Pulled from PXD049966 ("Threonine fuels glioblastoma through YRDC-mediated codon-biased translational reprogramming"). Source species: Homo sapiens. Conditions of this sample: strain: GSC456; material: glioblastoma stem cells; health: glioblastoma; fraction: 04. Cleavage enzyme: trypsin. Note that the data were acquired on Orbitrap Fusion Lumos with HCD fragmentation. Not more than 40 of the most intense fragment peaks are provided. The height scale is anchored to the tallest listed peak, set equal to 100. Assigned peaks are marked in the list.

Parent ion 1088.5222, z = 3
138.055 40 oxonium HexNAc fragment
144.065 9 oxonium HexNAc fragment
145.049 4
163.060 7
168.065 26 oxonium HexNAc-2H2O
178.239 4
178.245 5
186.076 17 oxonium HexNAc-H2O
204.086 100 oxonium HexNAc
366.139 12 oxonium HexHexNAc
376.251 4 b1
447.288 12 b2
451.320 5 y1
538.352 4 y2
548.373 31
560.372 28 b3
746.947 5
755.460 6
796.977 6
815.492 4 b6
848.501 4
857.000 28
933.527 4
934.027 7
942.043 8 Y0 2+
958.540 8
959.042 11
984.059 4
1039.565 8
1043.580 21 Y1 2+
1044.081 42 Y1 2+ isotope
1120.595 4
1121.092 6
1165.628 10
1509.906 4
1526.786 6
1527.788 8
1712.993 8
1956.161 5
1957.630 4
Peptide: (+304.21)-AAIPSALDTN(+1378.48)SSK(+304.21) isolated at M+2, probability 0.90
Modified residues: a TMTpro tag on the N-terminus, an N-glycan of composition HexNAc2Hex6 on N10 and a TMTpro tag on K13
Molecular formula: C121[13C]14H227N19[15N]4O67
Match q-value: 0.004
Source protein: Galectin-3-binding protein (LGALS3BP, Q08380)
Protein's organism: Homo sapiens
Observed mass: 3262.545 Da (M+2 peak)